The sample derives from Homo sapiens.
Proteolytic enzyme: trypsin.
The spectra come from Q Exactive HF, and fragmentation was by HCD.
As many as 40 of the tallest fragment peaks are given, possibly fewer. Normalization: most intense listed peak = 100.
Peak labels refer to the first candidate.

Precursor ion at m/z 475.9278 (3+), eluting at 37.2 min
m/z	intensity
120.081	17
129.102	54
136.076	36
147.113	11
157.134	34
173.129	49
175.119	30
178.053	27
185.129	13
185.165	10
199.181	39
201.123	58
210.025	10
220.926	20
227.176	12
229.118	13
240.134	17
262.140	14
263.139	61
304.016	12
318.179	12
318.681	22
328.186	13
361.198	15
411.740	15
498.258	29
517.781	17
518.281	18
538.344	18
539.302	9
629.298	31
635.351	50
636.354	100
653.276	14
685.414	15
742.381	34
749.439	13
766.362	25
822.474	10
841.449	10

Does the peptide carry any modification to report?
No.

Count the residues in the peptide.
A total of 11 residues.

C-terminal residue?
The residue is arginine (R).

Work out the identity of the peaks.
{"y1 +R": 175.119, "y2 +W": 361.198, "y3 +H": 498.258, "y4 +M": 629.298, "y5 +L": 742.381, "y6 +V": 841.449, "b2-18": 240.134}

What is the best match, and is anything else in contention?
EKVDLVLMHWR
Confidence in the match: 0.95

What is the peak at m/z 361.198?
m/z 361.198 is identified as y2, representing the last 2 residues (WR), charge 1+.

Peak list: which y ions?
y1, y2, y3, y4, y5 and y6.

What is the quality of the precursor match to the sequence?
By calculation the m/z is 475.9272, which means an error of +1.2 ppm.